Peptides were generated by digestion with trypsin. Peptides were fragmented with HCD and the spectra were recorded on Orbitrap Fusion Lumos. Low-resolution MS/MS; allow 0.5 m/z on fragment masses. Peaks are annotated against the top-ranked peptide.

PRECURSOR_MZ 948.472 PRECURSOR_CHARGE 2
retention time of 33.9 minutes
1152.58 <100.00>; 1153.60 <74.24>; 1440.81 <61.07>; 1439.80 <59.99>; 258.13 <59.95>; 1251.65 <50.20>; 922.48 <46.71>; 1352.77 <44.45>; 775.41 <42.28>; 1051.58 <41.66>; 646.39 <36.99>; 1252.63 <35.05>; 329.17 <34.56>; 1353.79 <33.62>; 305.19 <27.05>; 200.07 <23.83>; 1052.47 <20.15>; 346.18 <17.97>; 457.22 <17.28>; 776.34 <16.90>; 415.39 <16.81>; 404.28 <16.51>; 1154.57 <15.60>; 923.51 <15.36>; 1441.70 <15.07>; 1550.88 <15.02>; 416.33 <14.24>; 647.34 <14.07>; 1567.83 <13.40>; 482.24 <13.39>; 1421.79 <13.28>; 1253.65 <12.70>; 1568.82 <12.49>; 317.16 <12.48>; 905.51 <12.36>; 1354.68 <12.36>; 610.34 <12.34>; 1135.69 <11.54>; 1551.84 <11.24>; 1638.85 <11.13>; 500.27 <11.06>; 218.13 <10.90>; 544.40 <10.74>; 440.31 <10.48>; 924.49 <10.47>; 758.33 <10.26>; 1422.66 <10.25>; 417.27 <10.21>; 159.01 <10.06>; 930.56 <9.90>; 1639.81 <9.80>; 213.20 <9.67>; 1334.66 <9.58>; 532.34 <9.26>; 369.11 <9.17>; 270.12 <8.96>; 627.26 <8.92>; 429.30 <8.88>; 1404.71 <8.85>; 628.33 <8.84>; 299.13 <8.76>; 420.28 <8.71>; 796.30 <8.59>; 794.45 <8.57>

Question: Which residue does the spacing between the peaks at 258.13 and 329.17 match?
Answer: gap=71.04; residue=alanine (A); residue mass=71.04

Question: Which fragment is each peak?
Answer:
- 218.13: y2 +AK
- 305.19: y3 +S
- 404.28: y4 +V
- 532.34: y5 +Q
- 646.39: y6 +N
- 775.41: y7 +E
- 922.48: y8 +F
- 1051.58: y9 +E
- 1152.58: y10 +T
- 1251.65: y11 +V
- 1352.77: y12 +T
- 1439.80: y13 +S
- 1567.83: y14 +Q
- 1638.85: y15 +A
- 159.01: b2 +TG
- 258.13: b3 +V
- 329.17: b4 +A
- 457.22: b5 +Q
- 544.40: b6 +S
- 200.07: y2-H2O
- 758.33: y7-NH3
- 905.51: y8-NH3
- 1334.66: y12-H2O
- 1421.79: y13-H2O
- 440.31: b5-NH3
- 627.26: b7-H2O
- 429.30: a5
- 647.34: y6 isotope
- 776.34: y7 isotope
- 923.51: y8 isotope
- 1052.47: y9 isotope
- 1153.60: y10 isotope
- 1252.63: y11 isotope
- 1353.79: y12 isotope
- 1440.81: y13 isotope
- 1568.82: y14 isotope
- 1639.81: y15 isotope

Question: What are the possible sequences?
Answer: TGVAQSTVTEFENQVSAK
Estimated probability: 99%

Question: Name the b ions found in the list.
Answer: b2, b3, b4, b5 and b6.